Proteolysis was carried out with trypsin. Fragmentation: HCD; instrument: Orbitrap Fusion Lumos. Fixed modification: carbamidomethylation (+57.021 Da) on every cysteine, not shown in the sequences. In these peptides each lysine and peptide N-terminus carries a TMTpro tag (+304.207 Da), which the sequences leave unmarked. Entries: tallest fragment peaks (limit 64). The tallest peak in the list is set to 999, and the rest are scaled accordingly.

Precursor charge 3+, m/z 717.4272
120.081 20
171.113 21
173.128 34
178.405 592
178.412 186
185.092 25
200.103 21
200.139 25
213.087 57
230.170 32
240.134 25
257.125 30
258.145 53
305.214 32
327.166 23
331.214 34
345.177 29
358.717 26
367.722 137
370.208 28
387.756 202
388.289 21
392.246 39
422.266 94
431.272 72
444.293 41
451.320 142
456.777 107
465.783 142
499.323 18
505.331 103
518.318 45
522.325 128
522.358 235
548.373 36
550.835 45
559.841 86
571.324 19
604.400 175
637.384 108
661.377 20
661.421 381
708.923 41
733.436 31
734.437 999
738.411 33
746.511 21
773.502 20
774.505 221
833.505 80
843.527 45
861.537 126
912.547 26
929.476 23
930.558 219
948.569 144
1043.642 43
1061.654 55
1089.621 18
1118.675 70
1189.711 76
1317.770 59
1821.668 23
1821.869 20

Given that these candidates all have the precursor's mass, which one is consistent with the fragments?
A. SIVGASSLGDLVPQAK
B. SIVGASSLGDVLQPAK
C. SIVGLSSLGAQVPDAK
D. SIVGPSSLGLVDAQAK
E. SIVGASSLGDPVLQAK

C
The counts of b and y ions that match are 6 for A, 6 for B, 18 for C, 6 for D and 6 for E.

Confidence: 0.99
Ion assignments: {"y_4+": 734.437, "b_4+": 661.421, "y_2+": 522.358, "b_5+": 774.505, "b_7-H2O+": 930.558, "b_3+": 604.400, "b_7+": 948.569, "y_1+": 451.320, "y_4++": 367.722, "b_6+": 861.537, "y_3+": 637.384, "b_2+": 505.331, "y_5+": 833.505, "b_10+": 1189.711, "b_9+": 1118.675, "b_11+": 1317.770, "int(PD)": 213.087, "b_8+": 1061.654, "int(GLS)": 258.145, "b_6-H2O+": 843.527, "b_8-H2O+": 1043.642, "b_1+": 392.246, "whole tag": 305.214, "int(GAQ)": 257.125, "int(GLSS)": 345.177, "int(LGAQ)": 370.208, "y_4-H2O++": 358.717, "int(GLS-H2O)": 240.134, "int(PD-CO)": 185.092, "int(AQ)": 200.103, "a_5+": 746.511, "int(GL)": 171.113, "y_8+": 1089.621}